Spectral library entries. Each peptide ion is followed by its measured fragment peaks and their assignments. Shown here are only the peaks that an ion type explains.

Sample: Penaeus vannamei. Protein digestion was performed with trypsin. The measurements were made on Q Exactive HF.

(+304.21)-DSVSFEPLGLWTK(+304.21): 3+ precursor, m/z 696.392
#1 102.055 [16] [imm. E]
#2 159.091 [69] [imm. W]
#3 268.165 [38] [internal PLG]
#4 305.208 [14] [whole tag]
#5 420.235 [23] [b1]
#6 451.315 [64] [y1]
#7 507.265 [15] [b2]
#8 552.363 [78] [y2]
#9 588.327 [10] [b3-H2O]
#10 606.337 [29] [b3]
#11 675.359 [29] [b4-H2O]
#12 693.368 [27] [b4]
#13 738.442 [50] [y3]
#14 812.437 [7] [a5]
#15 822.429 [14] [b5-H2O]
#16 840.439 [24] [b5]
#17 908.547 [19] [y5]
#18 941.480 [8] [a6]
#19 969.479 [100] [b6]
#20 1236.634 [23] [b9]
ID confidence: 99%

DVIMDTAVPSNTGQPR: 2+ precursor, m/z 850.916
#1 175.119 [10] [y1]
#2 187.108 [16] [a2]
#3 215.103 [29] [b2]
#4 272.172 [11] [y2]
#5 328.187 [19] [b3]
#6 348.122 [5] [internal MDT]
#7 360.159 [6] [internal IMD]
#8 387.189 [5] [internal DTAV]
#9 459.228 [4] [b4]
#10 585.263 [4] [internal PSNTGQ]
#11 728.332 [4] [b7-H2O]
#12 856.429 [100] [y8]
#13 955.497 [17] [y9]
#14 1026.533 [9] [y10]
#15 1127.577 [9] [y11]
#16 1242.609 [8] [y12]
#17 1373.650 [6] [y13]
ID confidence: 99%